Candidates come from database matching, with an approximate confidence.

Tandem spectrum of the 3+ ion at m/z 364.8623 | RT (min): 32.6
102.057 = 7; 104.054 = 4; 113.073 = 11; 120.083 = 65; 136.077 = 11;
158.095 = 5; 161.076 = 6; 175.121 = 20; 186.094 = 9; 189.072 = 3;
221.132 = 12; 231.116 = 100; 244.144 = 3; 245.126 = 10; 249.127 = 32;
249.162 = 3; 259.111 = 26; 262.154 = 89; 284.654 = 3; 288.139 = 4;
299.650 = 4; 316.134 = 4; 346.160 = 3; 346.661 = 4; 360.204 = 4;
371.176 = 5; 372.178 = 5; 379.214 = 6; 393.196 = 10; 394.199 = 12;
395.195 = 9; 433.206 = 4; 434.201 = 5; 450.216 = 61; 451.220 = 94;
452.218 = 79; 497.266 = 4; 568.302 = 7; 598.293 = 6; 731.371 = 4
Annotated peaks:
mz,ion
175.121,y1 +R
360.204,y3 +AN
497.266,y4 +H
568.302,y5 +A
284.654,y5^2+
731.371,y6 +Y
249.127,b2 +TF
158.095,y1-17
231.116,b2-18
451.220,b8-17^2+
221.132,a2
120.083,immonium F
136.077,immonium Y
Putative IDs: {"TFLYAHANR": "99%"}
Modifications: none | Chemical formula: C50H73N15O13 | Precursor error: +12.6 ppm | Share of listed intensity explained: 48% | Bond coverage: 6 of 8 | Measured neutral mass: 1091.565 Da

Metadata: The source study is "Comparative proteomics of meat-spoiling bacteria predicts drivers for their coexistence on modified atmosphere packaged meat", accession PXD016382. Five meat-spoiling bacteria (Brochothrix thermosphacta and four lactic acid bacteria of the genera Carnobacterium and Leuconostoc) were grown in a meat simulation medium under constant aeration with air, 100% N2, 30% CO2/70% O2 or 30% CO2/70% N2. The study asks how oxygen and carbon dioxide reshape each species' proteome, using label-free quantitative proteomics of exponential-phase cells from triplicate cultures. Recorded for this sample: material: bacterial cells; medium: meat simulation medium; time: exponential growth phase. The digestion used trypsin. Run on Q Exactive HF-X, fragmented with HCD.